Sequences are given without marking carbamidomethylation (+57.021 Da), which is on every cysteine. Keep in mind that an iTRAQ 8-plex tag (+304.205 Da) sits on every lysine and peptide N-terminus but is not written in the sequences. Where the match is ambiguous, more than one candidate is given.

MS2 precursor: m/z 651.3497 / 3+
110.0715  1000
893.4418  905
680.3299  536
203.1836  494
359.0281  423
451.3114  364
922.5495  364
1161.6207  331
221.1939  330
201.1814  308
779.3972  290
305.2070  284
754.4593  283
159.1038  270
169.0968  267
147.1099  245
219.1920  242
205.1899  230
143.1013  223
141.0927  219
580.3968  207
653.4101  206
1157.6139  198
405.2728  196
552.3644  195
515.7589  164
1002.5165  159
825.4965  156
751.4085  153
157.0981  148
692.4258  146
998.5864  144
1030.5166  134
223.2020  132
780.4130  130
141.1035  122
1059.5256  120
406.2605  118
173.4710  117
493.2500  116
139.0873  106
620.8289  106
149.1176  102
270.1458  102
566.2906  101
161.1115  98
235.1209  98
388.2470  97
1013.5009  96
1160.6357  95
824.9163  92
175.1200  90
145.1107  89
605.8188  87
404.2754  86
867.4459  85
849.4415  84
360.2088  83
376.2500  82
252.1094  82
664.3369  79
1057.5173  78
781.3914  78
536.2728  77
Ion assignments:
mz,ion
451.31,y1
552.36,y2
653.41,y3
754.46,y4
825.50,y5
922.55,y6
406.26,b1
566.29,b2
680.33,b3
779.40,b4
893.44,b5
1030.52,b6
515.76,b6 2+
751.41,a4
270.15,int(PAT)
110.07,H immonium
Best hit: TCNVNHPATTTK, 0.99
Mods: only the fixed ones
Formula: C68[13C]14H138N24[15N]2O26S
Calculated mass: 1951.0407 Da
Share of listed intensity explained: 39%
Cleavages seen: 11 of 11
Order taken from the database: none

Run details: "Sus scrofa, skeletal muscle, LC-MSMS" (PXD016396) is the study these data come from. This sample is of Sus scrofa domesticus origin. Conditions of this sample: run type: fraction series; strain: Duroc x Landrace x Large White crossbred; material: longissimus dorsi skeletal muscle; multiplexed diets: control (1.31% lysine), lysine deficiency (0.83% lysine), lysine rescue, pooled reference; fraction: 12. The proteins underwent trypsin digestion. Setup: Orbitrap Fusion, HCD.